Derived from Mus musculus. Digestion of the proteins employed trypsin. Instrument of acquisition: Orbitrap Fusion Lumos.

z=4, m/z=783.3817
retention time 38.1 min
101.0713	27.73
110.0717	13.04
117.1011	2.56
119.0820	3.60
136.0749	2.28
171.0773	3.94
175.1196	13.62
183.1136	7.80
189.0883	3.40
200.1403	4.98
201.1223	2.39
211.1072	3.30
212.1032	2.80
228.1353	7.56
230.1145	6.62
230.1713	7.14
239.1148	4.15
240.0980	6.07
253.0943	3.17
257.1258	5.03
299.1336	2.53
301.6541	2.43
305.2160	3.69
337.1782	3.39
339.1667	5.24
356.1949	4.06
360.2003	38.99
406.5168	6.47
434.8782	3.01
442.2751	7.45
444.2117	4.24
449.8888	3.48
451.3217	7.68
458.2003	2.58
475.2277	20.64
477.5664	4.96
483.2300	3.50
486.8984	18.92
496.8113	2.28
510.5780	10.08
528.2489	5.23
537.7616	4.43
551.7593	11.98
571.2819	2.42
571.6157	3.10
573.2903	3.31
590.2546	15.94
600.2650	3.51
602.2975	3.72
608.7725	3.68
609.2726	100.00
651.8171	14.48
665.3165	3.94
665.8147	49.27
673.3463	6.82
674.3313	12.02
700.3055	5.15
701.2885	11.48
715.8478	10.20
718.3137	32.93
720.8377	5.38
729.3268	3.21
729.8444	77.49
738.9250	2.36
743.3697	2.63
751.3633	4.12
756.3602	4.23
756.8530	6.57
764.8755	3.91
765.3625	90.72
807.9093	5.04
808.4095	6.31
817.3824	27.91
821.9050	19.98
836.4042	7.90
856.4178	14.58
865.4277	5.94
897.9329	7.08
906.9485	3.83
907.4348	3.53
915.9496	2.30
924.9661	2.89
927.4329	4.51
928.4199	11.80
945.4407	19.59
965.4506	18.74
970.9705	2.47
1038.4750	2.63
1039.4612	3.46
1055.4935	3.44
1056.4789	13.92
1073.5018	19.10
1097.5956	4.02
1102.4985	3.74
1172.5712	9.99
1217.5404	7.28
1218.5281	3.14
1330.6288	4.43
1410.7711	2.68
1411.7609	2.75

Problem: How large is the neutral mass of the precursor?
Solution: Applying (m/z − 1.00728) × 4 yields 3129.498 Da.

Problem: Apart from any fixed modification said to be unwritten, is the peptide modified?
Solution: Yes, modified as follows: a TMTpro tag on the N-terminus and carbamidomethylation on C2.

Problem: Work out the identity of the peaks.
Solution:
* 609.2726 = b7(2+)
* 765.3625 = b10(2+)
* 729.8444 = b9(2+)
* 665.8147 = b8(2+)
* 360.2003 = y3
* 718.3137 = y6
* 817.3824 = y7
* 101.0713 = imm(Q)
* 475.2277 = y4
* 821.9050 = b11(2+)
* 945.4407 = y8
* 1073.5018 = y9
* 486.8984 = b9(3+)
* 965.4506 = b5
* 590.2546 = y5
* 856.4178 = b12-18(2+)
* 1056.4789 = y9-17
* 175.1196 = y1
* 110.0717 = imm(H)
* 551.7593 = b6(2+)
* 928.4199 = y8-17
* 701.2885 = y6-17
* 510.5780 = b10(3+)
* 1172.5712 = y10
* 836.4042 = b4
* 183.1136 = int LS-18
* 228.1353 = int QV
* 442.2751 = b1
* 1217.5404 = b7
* 673.3463 = b3
* 230.1145 = int TQ
* 756.8530 = b10-17(2+)
* 406.5168 = b7(3+)
* 808.4095 = a4
* 865.4277 = b12(2+)
* 720.8377 = b9-18(2+)
* 528.2489 = y9-18(2+)
* 700.3055 = y6-18
* 257.1258 = int QQ
* 200.1403 = int QV-28
* 927.4329 = y8-18
* 1330.6288 = b8
* 444.2117 = b8(3+)
* 756.3602 = b10-18(2+)
* 356.1949 = int QVQ
* 171.0773 = int ST-18
* 906.9485 = b13-18(2+)
* 305.2160 = cleaved tag
* 907.4348 = b13-17(2+)
* 600.2650 = b7-18(2+)
* 483.2300 = b5(2+)
* 1055.4935 = y9-18
* 189.0883 = int ST
* 337.1782 = b3(2+)
* 253.0943 = int HD
* 212.1032 = int TQ-18
* 458.2003 = y4-17
* 970.9705 = b14-18(2+)
* 301.6541 = b2(2+)
* 201.1223 = int LS
* 915.9496 = b13(2+)
* 136.0749 = imm(Y)

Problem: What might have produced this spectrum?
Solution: {"(tmtpro)-HC(cam)AYEHDIQALSTQVQQVQDDGQR": 0.99}

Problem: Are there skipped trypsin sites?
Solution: There are none.